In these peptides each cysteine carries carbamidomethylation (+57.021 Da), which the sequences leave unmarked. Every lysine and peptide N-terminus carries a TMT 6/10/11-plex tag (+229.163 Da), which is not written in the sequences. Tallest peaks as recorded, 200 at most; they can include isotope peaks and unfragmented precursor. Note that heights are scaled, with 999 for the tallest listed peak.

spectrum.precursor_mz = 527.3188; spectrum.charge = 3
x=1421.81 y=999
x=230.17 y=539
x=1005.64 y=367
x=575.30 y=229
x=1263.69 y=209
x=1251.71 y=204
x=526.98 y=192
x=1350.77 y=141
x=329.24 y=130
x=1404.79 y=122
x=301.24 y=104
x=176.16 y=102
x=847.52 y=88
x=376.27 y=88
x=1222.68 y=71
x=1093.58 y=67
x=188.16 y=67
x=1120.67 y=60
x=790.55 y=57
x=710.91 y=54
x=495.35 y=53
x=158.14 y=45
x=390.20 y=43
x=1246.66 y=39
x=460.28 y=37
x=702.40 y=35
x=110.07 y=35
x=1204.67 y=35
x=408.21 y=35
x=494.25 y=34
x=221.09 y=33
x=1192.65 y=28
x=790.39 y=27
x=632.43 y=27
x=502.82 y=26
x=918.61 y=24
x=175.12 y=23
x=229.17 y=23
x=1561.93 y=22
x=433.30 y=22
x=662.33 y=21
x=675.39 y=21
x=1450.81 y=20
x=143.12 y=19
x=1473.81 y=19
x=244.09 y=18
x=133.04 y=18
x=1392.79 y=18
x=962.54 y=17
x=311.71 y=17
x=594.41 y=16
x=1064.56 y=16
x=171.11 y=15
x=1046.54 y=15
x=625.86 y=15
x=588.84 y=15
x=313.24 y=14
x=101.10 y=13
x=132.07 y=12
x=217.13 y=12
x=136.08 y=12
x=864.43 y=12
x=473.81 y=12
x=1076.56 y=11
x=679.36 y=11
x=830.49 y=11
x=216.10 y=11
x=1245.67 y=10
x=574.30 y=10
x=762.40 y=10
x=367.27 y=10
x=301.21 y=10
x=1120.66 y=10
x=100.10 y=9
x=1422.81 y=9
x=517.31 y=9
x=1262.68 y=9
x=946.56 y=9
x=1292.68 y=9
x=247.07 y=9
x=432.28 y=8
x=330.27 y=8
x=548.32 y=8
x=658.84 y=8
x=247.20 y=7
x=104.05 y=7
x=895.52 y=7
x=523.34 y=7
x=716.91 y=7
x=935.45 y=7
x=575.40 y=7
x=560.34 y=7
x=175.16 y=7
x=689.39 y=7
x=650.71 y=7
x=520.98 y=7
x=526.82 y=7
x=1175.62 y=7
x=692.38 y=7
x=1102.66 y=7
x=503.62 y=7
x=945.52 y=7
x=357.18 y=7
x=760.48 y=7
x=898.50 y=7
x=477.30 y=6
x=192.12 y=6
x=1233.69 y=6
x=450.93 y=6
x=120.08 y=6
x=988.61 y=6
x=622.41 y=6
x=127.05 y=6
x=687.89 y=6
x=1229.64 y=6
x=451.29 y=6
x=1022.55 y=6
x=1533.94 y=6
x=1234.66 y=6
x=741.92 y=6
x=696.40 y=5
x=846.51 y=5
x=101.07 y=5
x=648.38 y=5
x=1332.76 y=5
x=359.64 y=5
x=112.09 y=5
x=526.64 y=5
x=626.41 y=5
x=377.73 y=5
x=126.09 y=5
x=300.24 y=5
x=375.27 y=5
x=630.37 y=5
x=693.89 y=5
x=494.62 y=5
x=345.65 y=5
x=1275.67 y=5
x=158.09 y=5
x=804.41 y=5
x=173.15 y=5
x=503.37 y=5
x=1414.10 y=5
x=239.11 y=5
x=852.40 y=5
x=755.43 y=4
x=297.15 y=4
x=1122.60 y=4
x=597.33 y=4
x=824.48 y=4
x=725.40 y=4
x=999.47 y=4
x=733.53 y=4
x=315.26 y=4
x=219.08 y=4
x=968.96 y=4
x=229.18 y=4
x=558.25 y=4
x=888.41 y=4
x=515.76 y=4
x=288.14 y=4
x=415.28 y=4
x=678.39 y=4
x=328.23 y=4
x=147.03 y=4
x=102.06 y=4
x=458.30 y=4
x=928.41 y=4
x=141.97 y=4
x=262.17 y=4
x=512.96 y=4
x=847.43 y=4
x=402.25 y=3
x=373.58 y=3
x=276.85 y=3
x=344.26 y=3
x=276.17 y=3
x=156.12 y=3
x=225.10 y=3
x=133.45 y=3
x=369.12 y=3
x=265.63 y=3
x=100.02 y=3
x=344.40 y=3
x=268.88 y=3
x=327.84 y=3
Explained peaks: imm(Q) = 101.07; imm(M) = 104.05; whole tag = 230.17; a1 = 301.24; b1 = 329.24; y2(2+) = 367.27; y1 = 376.27; a2 = 432.28; y4-17(2+) = 451.29; b2 = 460.28; b3 = 575.30; internal SQGK = 630.37; b4 = 662.33; y2 = 733.53; a5 = 762.40; b5 = 790.39; y3 = 790.55; y4 = 918.61; y5-17 = 988.61; y5 = 1005.64; y6-18 = 1102.66; y6 = 1120.67; b7 = 1204.67; y7-18 = 1233.69; y7 = 1251.71
Interpretation: VMDSQGKK [0.99]
PTMs: only the fixed ones | Molecular formula: C60[13C]12H125N14[15N]3O19S | Precursor error: -1.7 ppm | Explained intensity: 36% | Bonds covered: 7 of 7 | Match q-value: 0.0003 | Protein's organism: Nematostella vectensis | Neutral mass: 1578.935 Da | Stretches of unproven order: none

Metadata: The specimen is from Nematostella vectensis. Sample details: material: decellularized mesoglea (extracellular matrix). Digestion of the proteins employed trypsin. MS used: Q Exactive.